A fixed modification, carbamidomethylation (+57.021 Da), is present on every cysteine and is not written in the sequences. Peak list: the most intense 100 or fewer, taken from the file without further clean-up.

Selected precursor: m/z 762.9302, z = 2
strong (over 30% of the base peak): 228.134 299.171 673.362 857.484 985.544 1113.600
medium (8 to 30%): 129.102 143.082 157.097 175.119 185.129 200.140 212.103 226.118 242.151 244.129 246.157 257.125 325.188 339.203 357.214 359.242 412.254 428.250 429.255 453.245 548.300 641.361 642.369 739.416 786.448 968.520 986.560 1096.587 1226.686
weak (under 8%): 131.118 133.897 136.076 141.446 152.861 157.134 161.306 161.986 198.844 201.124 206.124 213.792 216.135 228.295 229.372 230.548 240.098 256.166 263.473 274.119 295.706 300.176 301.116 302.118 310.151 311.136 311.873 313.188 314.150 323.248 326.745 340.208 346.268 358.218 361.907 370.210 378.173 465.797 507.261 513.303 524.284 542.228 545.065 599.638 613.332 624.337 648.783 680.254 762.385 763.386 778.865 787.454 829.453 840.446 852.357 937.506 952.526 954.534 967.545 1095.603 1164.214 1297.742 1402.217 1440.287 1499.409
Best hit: [+43.0058]-ALALQQALGQELAR
Reliability: 99%
Close rivals: n/a
Modifications: carbamylation on the N-terminus
Matched intensity: 54%
Bonds covered: 10 of 13
Organism: Homo sapiens
Observed mass: 1523.846 Da
Order not shown by the fragments: A1-L2, G9-E11
Interpreted peaks:
175.12: y1 +R
246.16: y2 +A
359.24: y3 +L
673.36: y6 +GQE
786.45: y7 +L
857.48: y8 +A
985.54: y9 +Q
1113.60: y10 +Q
1226.69: y11 +L
228.13: b2 +[+43.0058]-AL
299.17: b3 +A
412.25: b4 +L
739.42: b7 +QQA
968.52: y9-NH3
1096.59: y10-NH3
548.30: y10-H2O^2
200.14: a2
157.13: int LA-CO
185.13: int LA
242.15: int LQ
257.13: int QQ
313.19: int ALQ
370.21: int LQQ
300.18: b3+i
787.45: y7+i

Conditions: The sample comes from Homo sapiens. Fragmentation: HCD.